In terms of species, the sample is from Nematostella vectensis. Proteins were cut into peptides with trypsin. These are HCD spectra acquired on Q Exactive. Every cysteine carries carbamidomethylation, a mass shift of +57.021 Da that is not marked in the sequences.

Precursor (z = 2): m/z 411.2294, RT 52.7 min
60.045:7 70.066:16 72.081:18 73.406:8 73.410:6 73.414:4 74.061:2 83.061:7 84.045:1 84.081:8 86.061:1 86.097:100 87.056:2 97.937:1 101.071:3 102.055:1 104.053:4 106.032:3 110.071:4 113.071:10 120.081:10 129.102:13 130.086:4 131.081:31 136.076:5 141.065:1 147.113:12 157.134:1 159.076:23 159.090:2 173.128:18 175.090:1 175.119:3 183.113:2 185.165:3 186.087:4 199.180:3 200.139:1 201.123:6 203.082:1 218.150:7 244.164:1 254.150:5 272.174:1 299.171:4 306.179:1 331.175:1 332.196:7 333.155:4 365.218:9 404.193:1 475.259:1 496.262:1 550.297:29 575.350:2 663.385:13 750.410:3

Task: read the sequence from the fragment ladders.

The 2+ precursor ion, m/z 411.2294, has neutral mass 820.444 Da.

The y-ion series, read from the C-terminus, with a start of 19.018 (water plus a proton):
y1 147.113: +128.095 = K
y2 218.150: +71.037 = A
y3 365.218: +147.068 = F
y5 550.297: +185.079 = possibly A + N, or G + Q (order not shown)
y6 663.385: +113.088 = L/I
y7 750.410: +87.025 = S
From the last y ion to the intact peptide (MH+): 71.04 = A

Result: ASL<gap 185.079>FAK, incomplete where a mass is shown. Mass does not tell L from I, so L stands for either.

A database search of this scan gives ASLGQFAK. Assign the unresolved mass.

185.079: GQ, 185.080 by calculation
Peptide mass: 820.444 Da (calculated).

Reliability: secure
Assigned peaks: 60.045 is Imm-S; 84.045 is Imm-Q-NH3; 84.081 is Imm-K-NH3; 86.097 is Imm-L/I; 101.071 is Imm-Q; 120.081 is Imm-F; 129.102 is y1-H2O; 130.086 is y1-NH3; 131.081 is a2; 141.065 is b2-H2O; 147.113 is y1; 159.076 is b2; 186.087 is internal GQ; 200.139 is y2-H2O; 201.123 is y2-NH3; 218.150 is y2; 244.164 is a3; 254.150 is b3-H2O; 299.171 is internal LGQ; 332.196 is y6 2+; 333.155 is internal GQF; 365.218 is y3; 404.193 is internal GQFA; 550.297 is y5; 663.385 is y6; 750.410 is y7